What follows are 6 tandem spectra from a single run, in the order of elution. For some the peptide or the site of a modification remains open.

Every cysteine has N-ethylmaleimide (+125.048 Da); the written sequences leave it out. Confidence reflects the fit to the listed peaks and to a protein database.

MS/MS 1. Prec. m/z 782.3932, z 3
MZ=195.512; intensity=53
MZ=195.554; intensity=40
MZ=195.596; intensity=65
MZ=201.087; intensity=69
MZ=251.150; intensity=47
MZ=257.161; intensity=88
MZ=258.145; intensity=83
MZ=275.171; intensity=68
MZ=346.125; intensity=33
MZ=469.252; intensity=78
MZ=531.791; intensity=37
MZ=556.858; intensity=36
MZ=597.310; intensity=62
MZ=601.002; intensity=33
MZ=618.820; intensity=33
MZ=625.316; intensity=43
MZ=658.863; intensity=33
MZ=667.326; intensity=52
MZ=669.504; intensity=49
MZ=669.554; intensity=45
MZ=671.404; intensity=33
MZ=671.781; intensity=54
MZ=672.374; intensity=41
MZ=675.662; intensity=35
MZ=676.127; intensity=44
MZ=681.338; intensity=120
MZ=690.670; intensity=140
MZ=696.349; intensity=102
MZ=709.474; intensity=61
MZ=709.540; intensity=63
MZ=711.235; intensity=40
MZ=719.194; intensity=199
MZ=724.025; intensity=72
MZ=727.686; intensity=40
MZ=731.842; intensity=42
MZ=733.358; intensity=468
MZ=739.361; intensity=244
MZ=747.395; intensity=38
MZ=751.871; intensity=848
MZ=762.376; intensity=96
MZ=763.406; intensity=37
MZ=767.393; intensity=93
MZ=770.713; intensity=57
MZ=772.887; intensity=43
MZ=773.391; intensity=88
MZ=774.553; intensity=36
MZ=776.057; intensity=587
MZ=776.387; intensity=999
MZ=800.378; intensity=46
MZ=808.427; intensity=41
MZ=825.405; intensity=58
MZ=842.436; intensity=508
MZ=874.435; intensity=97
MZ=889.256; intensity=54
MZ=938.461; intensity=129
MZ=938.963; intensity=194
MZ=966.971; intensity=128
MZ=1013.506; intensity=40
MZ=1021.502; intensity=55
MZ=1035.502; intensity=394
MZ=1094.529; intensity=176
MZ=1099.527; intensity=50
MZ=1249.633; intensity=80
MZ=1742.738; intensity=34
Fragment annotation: y2-18 at 257.161, y2-17 at 258.145, y2 at 275.171, y4 at 469.252, y5 at 597.310, b12^2 at 667.326, b13^2 at 731.842, y13^2 at 751.871, p-18^3 at 776.057, p-17^3 at 776.387, y14-18^2 at 800.378, b8-17 at 825.405, b8 at 842.436, b16^2 at 874.435, b17^2 at 938.461, b17^2 M+1 at 938.963, b18^2 at 966.971, b19^2 at 1035.502, y20^2 at 1094.529, b20^2 at 1099.527
What it could be:
1. RPVLSSSDYGRDEVSVQGHQK isolated at M+1 90%
Molecular formula: C98H158N32O35
Calculated monoisotopic mass: 2343.1567 Da
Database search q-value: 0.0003
Species: Drosophila melanogaster
Residues the ladder does not order: P2-D8, Y9-D12, V14-V16

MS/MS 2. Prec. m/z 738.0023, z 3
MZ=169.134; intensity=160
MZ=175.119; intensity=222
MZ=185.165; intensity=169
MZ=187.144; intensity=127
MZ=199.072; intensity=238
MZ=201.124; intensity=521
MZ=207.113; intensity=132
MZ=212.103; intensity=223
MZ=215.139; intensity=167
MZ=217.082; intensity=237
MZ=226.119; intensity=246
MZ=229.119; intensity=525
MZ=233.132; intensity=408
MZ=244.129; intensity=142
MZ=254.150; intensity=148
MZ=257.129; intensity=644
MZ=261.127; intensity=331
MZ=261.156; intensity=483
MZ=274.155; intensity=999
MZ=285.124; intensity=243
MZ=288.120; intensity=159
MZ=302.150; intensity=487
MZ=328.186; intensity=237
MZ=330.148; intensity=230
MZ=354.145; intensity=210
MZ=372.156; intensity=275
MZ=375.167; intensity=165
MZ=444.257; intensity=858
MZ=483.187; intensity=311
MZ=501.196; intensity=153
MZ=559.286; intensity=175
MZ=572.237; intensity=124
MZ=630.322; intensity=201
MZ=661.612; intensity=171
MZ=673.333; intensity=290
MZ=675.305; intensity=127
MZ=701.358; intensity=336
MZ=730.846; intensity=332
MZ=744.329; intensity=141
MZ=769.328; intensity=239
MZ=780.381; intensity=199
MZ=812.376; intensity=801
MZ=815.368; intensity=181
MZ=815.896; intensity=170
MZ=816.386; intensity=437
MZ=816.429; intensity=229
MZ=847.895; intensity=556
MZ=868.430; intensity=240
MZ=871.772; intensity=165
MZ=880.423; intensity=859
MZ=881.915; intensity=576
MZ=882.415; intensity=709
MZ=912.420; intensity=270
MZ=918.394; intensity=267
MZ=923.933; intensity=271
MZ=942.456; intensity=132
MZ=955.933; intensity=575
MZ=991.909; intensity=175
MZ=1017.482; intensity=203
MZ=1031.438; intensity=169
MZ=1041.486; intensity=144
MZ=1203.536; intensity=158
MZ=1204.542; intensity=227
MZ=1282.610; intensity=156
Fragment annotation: y2-17 at 244.129, y4^2 at 254.150, y2 at 261.156, a2 at 274.155, b2-17 at 285.124, internal SEA at 288.120, b2 at 302.150, b3-17 at 372.156, b4-17 at 501.196, b5-17 at 572.237, y11^2 at 673.333, y12^2 at 730.846, y13-64^2 at 780.381, y13^2 at 812.376, y14-64^2 at 815.896, y7-64 at 816.429, y14^2 at 847.895, y7 at 880.423, y15^2 at 912.420, y16-64^2 at 923.933, y16^2 at 955.933, y8 at 1017.482
What it could be:
1. (+26)-QFSEAYDTNLHPM(ox)EFVNK 55%

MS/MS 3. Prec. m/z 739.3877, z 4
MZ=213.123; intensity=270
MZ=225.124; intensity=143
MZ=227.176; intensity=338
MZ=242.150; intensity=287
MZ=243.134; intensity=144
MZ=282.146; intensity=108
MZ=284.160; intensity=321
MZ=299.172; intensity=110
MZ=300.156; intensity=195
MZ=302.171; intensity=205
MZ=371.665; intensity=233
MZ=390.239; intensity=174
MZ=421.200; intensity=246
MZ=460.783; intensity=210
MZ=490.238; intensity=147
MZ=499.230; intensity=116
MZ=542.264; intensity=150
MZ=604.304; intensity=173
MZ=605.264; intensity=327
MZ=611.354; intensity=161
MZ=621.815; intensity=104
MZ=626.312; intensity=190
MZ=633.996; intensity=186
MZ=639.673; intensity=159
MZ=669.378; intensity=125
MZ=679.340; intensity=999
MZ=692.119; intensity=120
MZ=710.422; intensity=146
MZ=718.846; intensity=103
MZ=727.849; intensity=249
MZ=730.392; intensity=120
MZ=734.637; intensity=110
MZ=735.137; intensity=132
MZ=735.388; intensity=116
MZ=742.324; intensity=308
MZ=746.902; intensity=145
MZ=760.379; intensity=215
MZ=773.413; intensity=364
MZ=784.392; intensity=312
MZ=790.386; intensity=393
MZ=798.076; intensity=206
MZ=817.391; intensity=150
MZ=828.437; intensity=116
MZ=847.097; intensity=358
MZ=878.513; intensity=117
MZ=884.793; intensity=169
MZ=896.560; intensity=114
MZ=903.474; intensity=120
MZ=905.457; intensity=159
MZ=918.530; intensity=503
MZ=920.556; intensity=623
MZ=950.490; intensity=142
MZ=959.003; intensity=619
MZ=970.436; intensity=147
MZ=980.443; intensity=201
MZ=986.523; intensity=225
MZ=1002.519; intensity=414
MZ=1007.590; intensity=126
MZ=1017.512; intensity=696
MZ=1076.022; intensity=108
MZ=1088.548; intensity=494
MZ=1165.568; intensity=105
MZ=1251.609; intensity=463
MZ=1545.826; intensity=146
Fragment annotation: b3-18 at 284.160, b3 at 302.171, y6^2 at 371.665, y7^2 at 421.200, y4 at 490.238, y9^2 at 542.264, y5 at 605.264, y17^3 at 679.340, y23^4 at 692.119, y12-18^2 at 718.846, y12^2 at 727.849, p-18^4 at 734.637, y6 at 742.324, y19^3 at 760.379, y13^2 at 784.392, y20^3 at 798.076, y21^3 at 847.097, y22^3 at 884.793, y15^2 at 905.457, b8 at 918.530, y8 at 970.436, y18^2 at 1076.022
What it could be:
1. TSLLFLKDPENKIEIEIEVHDSNNR isolated at M+1 99%
Molecular formula: C129H209N35O44
Calculated monoisotopic mass: 2952.5193 Da
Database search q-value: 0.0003
Species: Drosophila melanogaster
Residues the ladder does not order: T1-S2, P9-E10, N11-K12, E14-E16, S22-R25

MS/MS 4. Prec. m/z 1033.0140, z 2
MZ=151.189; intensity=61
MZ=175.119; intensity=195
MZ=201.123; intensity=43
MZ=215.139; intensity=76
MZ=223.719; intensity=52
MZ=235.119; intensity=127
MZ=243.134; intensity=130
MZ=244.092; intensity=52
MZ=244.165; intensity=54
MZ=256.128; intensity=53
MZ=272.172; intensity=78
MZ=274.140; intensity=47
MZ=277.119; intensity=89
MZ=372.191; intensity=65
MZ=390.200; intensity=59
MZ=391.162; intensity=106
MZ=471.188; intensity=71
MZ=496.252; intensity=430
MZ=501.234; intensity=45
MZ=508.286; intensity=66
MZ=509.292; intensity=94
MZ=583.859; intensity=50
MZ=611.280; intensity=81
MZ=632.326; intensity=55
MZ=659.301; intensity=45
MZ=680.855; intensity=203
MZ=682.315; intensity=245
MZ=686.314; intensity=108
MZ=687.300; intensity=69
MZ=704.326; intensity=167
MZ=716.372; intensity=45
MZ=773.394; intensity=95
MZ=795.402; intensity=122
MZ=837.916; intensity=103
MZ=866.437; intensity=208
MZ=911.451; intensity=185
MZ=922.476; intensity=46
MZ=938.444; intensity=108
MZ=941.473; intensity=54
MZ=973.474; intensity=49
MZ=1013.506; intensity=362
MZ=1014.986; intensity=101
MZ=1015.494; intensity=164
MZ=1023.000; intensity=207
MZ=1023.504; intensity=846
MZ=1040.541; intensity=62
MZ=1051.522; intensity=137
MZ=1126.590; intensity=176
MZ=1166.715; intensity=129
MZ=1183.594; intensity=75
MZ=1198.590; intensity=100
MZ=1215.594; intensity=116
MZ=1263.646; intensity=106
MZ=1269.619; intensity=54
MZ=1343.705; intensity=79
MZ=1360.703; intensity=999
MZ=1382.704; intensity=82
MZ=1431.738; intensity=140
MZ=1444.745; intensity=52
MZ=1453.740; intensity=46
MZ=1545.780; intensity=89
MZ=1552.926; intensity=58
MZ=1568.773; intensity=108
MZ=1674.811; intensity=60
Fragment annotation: y1 at 175.119, a2 at 215.139, internal PH at 235.119, b2 at 243.134, internal EN at 244.092, internal FE at 277.119, b3-18 at 372.191, b3 at 390.200, internal FEN at 391.162, y4 at 496.252, b4-18 at 501.234, y5 at 611.280, y11^2 at 632.326, y12^2 at 680.855, y6 at 682.315, b6-18 at 686.314, b6-17 at 687.300, b6 at 704.326, y13^2 at 716.372, y14^2 at 773.394, y7 at 795.402, y15^2 at 837.916, y8 at 866.437, y16^2 at 911.451, b8 at 938.444, y9 at 1013.506, p-18^2 at 1023.504, b9 at 1051.522, y10 at 1126.590, b10 at 1198.590, y11 at 1263.646, b11 at 1269.619, y12 at 1360.703, b12 at 1382.704, y13 at 1431.738, b13 at 1453.740, y14 at 1545.780, b14 at 1568.773, y15 at 1674.811
What it could be:
1. ELFENAPHLFAIADSAYR isolated at M+1 99%
Molecular formula: C95H138N24O28
Calculated monoisotopic mass: 2063.0112 Da
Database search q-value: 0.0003
Species: Drosophila melanogaster
Residues the ladder does not order: E1-L2, S15-Y17

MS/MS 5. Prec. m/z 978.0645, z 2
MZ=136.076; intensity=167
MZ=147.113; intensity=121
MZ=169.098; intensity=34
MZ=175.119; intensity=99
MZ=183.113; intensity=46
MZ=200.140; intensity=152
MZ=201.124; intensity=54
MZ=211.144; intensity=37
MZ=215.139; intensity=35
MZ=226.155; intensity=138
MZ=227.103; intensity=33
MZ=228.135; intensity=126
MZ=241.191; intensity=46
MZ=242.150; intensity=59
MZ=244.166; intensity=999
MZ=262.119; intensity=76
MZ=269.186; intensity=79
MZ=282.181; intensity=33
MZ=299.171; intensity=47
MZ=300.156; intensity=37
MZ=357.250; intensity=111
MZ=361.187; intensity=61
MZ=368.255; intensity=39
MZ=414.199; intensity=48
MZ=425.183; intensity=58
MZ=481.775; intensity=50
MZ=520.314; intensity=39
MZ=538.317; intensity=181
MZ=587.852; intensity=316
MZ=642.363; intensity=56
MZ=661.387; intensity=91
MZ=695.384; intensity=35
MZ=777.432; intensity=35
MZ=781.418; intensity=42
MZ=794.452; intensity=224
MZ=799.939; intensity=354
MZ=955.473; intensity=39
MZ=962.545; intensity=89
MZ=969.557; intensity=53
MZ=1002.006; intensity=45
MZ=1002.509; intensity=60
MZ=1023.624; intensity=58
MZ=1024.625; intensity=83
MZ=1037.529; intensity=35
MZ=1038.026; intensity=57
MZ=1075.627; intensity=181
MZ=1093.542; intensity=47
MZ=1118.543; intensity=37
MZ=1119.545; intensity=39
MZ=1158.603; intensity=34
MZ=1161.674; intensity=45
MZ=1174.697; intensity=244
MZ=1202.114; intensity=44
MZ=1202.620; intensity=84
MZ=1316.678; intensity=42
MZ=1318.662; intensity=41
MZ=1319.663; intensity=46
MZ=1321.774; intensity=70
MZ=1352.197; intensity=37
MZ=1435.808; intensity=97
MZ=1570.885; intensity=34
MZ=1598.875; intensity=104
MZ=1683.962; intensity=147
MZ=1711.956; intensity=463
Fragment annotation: no ion series assigned
What it could be: not identified

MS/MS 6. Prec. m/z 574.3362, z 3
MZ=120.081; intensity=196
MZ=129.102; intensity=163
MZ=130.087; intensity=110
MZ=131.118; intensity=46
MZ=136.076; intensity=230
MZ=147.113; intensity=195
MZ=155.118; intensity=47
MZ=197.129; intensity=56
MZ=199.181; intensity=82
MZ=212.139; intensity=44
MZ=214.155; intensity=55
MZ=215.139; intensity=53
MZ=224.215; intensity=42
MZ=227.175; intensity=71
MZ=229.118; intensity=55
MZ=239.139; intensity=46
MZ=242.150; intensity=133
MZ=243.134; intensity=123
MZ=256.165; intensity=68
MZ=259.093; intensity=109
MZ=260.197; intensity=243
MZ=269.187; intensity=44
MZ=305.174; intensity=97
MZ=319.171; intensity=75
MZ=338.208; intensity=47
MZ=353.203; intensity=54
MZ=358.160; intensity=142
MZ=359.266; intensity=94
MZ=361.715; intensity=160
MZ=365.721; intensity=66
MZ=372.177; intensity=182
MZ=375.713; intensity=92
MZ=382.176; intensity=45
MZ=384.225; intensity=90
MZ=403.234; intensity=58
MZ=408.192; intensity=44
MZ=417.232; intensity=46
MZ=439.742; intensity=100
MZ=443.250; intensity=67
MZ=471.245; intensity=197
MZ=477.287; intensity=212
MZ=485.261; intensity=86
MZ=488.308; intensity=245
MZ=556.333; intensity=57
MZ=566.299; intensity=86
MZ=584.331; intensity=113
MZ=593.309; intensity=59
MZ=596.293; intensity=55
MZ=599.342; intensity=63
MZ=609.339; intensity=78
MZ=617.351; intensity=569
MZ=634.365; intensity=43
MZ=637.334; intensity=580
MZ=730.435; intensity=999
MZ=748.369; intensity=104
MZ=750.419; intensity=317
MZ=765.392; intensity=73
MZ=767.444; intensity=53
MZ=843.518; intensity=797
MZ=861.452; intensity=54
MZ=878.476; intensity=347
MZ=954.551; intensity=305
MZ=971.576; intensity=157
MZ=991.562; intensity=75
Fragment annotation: imm(F) at 120.081, y1-18 at 129.102, y1-17 at 130.087, imm(Y) at 136.076, y1 at 147.113, internal IL-28 at 199.181, internal LQ-28 at 214.155, internal LE-28 at 215.139, internal IL at 227.175, internal EV at 229.118, b2-17 at 239.139, internal LQ at 242.150, internal LE at 243.134, b2 at 256.165, internal EE at 259.093, y2 at 260.197, b5^2 at 319.171, internal EEV at 358.160, y3 at 359.266, y6^2 at 365.721, internal LEE at 372.177, b6^2 at 375.713, internal FYA at 382.176, b3 at 403.234, b7^2 at 439.742, internal LEEV at 471.245, y8-18^2 at 477.287, internal ILEE at 485.261, y4 at 488.308, b4 at 566.299, y5-18 at 599.342, a5 at 609.339, y5 at 617.351, b5 at 637.334, y6 at 730.435, b6 at 750.419, y7 at 843.518, b7-17 at 861.452, b7 at 878.476, y8-17 at 954.551, y8 at 971.576, b8 at 991.562
What it could be:
1. (+26)-TKFYALQILEEVIK 80%

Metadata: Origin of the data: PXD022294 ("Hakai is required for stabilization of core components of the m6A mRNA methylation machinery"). Taxon: Drosophila melanogaster. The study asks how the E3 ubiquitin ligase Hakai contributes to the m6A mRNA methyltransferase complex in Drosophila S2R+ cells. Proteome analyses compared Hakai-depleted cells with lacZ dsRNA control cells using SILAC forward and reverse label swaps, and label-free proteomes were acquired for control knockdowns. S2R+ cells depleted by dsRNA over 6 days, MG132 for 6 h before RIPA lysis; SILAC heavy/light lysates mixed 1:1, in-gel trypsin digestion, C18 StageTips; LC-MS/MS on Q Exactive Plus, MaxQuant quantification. Sample conditions: strain: S2R+; material: cells; genotype: control knockdown (lacZ dsRNA). Enzymatic digestion was performed using trypsin. Setup: Q Exactive Plus, HCD.